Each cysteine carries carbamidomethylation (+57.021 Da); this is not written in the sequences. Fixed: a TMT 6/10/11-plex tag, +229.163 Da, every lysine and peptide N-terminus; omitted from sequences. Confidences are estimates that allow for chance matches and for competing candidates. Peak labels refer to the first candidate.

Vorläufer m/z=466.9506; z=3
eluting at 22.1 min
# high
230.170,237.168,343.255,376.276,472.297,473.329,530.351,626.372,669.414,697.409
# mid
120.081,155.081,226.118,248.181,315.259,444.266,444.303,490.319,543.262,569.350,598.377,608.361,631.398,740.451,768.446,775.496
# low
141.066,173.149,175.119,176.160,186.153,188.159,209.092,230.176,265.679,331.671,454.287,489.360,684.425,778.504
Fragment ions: 376.276 (y1 +K); 473.329 (y2 +P); 237.168 (y2++); 530.351 (y3 +G); 265.679 (y3++); 631.398 (y4 +T); 343.255 (b1 +L); 472.297 (b2 +E); 569.350 (b3 +P); 626.372 (b4 +G); 697.409 (b5 +A); 768.446 (b6 +A); 684.425 (y5-H2O); 454.287 (b2-H2O); 608.361 (b4-H2O); 315.259 (a1); 444.303 (a2); 598.377 (a4); 669.414 (a5); 740.451 (a6); 155.081 (internal PG); 226.118 (internal PGA); 230.170 (cleaved tag)
Top candidate: LEPGAATGPK 0.99
Chemical formula: C57[13C]8H109N13[15N]2O18; Precursor mass error: +1.1 ppm; Cleavages seen: 9 of 9; Protein's organism: Rattus norvegicus

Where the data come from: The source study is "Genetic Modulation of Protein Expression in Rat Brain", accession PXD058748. Sample from Rattus norvegicus. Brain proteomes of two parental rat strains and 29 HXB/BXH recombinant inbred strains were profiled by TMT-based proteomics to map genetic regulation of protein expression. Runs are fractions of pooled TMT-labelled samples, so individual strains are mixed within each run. Sample conditions: material: whole brain. Peptides were generated by digestion with trypsin. Acquisition details: instrument Orbitrap Fusion, fragmentation HCD.